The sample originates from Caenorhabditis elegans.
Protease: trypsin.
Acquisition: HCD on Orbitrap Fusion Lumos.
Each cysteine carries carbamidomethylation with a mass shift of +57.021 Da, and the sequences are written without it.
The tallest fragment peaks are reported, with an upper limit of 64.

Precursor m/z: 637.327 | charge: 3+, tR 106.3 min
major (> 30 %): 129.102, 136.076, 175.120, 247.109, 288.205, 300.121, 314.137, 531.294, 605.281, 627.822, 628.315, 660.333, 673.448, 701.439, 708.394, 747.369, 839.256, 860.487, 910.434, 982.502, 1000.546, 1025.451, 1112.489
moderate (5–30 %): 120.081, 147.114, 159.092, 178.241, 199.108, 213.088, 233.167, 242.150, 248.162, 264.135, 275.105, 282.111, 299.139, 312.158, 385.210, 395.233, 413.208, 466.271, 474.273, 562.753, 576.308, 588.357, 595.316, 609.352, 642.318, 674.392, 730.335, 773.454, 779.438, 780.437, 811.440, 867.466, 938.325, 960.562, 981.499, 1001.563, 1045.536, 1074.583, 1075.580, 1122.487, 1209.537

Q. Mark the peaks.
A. [(175.120, "y(1)"), (288.205, "y(2)"), (531.294, "y(4)"), (660.333, "y(5)"), (747.369, "y(6)"), (910.434, "y(7)"), (1025.451, "y(8)"), (1112.489, "y(9)"), (1209.537, "y(10)"), (605.281, "y(10)++"), (588.357, "b(6)"), (701.439, "b(7)"), (1000.546, "b(10)"), (642.318, "y(5)-H2O"), (730.335, "y(6)-NH3"), (673.448, "a(7)"), (282.111, "internal-PSD-H2O"), (300.121, "internal-PSD"), (413.208, "internal-LPSD"), (120.081, "F immonium"), (136.076, "Y immonium")]

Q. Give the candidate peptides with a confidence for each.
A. KVFVGGLPSDYSEQDLR
P(correct): 99%
Also possible: none close

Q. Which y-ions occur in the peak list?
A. y1, y2, y4, y5, y6, y7, y8, y9 and y10.

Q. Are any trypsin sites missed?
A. The missed-cleavage count is 1, with no cut after K1.